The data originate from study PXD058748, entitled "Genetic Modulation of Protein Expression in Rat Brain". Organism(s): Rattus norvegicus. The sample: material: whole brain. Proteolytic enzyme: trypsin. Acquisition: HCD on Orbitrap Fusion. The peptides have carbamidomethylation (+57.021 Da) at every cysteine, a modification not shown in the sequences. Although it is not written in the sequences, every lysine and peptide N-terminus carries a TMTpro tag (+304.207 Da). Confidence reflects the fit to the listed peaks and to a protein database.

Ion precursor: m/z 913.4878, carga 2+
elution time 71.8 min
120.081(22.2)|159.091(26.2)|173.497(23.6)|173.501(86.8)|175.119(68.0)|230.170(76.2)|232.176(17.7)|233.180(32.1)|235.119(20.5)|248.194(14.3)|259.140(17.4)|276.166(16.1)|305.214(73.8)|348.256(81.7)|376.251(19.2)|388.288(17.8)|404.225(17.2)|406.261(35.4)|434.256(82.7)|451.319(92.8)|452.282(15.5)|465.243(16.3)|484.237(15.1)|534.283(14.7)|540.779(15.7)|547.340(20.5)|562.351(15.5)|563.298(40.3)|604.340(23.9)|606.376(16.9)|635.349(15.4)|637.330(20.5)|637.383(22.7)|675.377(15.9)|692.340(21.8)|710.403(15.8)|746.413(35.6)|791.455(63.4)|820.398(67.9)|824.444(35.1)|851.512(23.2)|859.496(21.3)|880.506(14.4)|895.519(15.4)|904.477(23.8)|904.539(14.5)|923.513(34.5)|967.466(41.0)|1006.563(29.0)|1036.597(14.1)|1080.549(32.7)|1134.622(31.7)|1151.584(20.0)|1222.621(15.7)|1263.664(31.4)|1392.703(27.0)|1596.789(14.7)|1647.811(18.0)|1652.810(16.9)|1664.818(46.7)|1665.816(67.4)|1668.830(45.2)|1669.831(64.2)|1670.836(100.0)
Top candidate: EEEQFLAASLQTR (0.99)
Modified residues: only the fixed ones; Formula: C73[13C]7H129N19[15N]2O27; Calculated mass: 1824.9542 Da; Intensity explained: 38%; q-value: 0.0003; Protein: Rabenosyn, RAB effector (Rbsn, D3ZL11); Position in protein: 532-544; Species: Rattus norvegicus
Peak annotations:
175.119,y1 +R
276.166,y2 +T
404.225,y3 +Q
604.340,y5 +SL
675.377,y6 +A
746.413,y7 +A
859.496,y8 +L
1006.563,y9 +F
1134.622,y10 +Q
1263.664,y11 +E
1392.703,y12 +E
434.256,b1 +E
563.298,b2 +E
692.340,b3 +E
820.398,b4 +Q
967.466,b5 +F
1080.549,b6 +L
1151.584,b7 +A
1222.621,b8 +A
259.140,y2-NH3
406.261,a1
904.477,prec-H2O²⁺
120.081,imm. F
305.214,tag ion
Likely co-fragmented peptide: ELYNVLPGGEK (2+, m/z 914.03): y1 451.319, b2 547.340, y3 637.383, b3 710.403, y5 791.455, b4 824.444, y6 904.539, b5 923.513, b6 1036.597